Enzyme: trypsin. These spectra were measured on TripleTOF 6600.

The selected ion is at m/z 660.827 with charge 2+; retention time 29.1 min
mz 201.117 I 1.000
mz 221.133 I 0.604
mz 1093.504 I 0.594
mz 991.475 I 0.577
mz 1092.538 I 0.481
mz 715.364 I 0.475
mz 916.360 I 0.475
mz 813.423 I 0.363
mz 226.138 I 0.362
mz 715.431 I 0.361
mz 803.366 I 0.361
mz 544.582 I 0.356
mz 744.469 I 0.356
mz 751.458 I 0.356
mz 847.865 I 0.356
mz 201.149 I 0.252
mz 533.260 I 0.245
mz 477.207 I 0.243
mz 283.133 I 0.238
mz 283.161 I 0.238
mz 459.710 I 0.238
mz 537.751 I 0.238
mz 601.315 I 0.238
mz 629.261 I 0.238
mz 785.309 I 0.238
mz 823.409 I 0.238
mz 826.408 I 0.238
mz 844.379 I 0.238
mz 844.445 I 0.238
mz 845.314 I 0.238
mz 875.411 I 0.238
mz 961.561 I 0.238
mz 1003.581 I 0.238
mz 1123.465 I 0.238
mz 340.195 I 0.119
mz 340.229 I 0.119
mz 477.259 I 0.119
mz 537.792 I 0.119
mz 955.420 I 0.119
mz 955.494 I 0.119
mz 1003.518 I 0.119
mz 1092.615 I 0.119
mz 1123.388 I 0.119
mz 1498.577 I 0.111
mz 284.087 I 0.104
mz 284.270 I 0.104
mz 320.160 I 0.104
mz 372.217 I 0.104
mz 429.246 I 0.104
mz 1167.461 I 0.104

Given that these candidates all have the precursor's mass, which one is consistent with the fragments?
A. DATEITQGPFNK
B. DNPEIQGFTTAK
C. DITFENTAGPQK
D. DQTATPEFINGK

C = DITFENTAGPQK. Count the b and y ions that match: 0 for A, 0 for B, 7 for C and 0 for D.

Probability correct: 99%
Peak identities: 201.117 is a2, 283.133 is int(GPQ), 372.217 is y3, 429.246 is y4, 537.751 is y10-H2O²⁺, 601.315 is y6, 715.364 is y7, 803.366 is b7-H2O, 826.408 is y8-H2O, 844.445 is y8, 875.411 is b8-NH3, 991.475 is y9, 1092.538 is y10